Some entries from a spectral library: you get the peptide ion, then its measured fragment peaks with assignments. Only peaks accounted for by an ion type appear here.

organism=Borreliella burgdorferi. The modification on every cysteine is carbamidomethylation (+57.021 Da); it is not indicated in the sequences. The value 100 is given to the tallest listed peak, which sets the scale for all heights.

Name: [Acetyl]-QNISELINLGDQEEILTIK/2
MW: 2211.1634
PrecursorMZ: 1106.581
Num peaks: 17
129.102 13 y1-18
130.086 14 y1-17
147.113 32 y1
260.197 30 y2
330.167 24 ISE internal
361.245 60 y3
474.330 54 y4
587.414 22 y5
716.458 21 y6
956.536 22 y8-17
973.558 16 y8
974.561 20 y8 iso1
1127.596 13 y10-18
1145.607 81 y10
1146.610 100 y10 iso1
1258.691 24 y11
1355.716 20 y12-17
Confidence: fairly confident